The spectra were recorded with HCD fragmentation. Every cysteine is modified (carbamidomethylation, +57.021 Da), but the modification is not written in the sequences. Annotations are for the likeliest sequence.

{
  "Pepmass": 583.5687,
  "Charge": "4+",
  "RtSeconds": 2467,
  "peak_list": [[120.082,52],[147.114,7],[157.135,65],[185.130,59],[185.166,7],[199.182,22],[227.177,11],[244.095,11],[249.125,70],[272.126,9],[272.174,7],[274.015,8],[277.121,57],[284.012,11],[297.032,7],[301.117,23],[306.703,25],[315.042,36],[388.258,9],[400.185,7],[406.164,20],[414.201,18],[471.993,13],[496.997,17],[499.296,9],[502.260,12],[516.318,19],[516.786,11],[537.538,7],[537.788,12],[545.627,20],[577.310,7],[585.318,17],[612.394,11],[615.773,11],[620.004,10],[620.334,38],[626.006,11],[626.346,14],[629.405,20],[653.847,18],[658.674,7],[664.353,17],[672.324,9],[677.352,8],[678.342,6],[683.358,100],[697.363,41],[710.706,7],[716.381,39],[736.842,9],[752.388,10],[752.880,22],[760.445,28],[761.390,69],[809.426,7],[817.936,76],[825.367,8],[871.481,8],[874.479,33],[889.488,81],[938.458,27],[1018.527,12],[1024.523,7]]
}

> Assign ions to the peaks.
157.135 is a2, 185.130 is b2, 199.182 is internal LI-CO, 227.177 is internal LI, 244.095 is internal DQ, 272.126 is internal VGD, 272.174 is y2, 301.117 is internal GDQ, 306.703 is y5 2+, 400.185 is internal VGDQ, 414.201 is internal GDQL, 516.786 is y9 2+, 537.538 is y19 4+, 537.788 is y19 4+ iso1, 545.627 is y14 3+, 585.318 is y10 2+, 612.394 is y5, 626.006 is y16 3+, 626.346 is y16 3+ iso1, 653.847 is y11 2+, 664.353 is y17 3+, 683.358 is y18 3+, 697.363 is y12 2+, 716.381 is y19 3+, 752.388 is y13-H2O 2+, 752.880 is y13-NH3 2+, 761.390 is y13 2+, 809.426 is y14-NH3 2+, 817.936 is y14 2+, 874.479 is y15 2+

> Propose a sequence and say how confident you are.
  ALVGDQLIQSHHYAADAIRPR (very strong)